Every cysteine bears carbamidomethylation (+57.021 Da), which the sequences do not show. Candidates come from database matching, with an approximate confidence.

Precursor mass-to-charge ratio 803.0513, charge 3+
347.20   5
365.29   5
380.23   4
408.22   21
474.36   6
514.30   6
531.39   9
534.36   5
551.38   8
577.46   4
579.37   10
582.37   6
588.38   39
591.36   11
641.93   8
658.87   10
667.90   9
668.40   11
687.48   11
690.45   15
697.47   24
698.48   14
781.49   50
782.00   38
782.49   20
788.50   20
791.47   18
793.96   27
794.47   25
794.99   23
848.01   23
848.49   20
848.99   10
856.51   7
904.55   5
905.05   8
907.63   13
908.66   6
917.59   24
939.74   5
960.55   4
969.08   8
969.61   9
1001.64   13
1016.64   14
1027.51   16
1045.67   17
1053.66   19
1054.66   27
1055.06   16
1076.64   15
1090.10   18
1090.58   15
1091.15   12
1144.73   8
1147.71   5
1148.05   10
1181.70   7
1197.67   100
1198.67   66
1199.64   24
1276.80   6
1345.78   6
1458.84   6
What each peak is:
1027.51 → y9
514.30 → y9 2+
791.47 → y14 2+
848.01 → y15 2+
904.55 → y16 2+
1054.66 → y19 2+
1090.10 → y20 2+
1147.71 → y21 2+
1045.67 → y19-H2O 2+
582.37 → b6-H2O
Sequence: LDAGDQILAVERVPNTEEGEDH
Confidence in the match: fairly confident
Calculated monoisotopic mass: 2406.1299 Da; Precursor mass error: +0.9 ppm; Matched intensity: 14%; Source protein: DNA gyrase subunit A (gyrA, A0A1E7YPP9); Organism: Acidithiobacillus caldus; Measured neutral mass: 2406.132 Da; Residues the ladder does not order: G4-Q6, A9-V13, P14-H22

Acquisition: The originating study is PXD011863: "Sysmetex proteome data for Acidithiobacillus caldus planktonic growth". Sample organism: Acidithiobacillus caldus. The proteins were cleaved with trypsin. The spectra were recorded on LTQ Orbitrap Elite. MS2 resolution: low (0.5 m/z tolerance).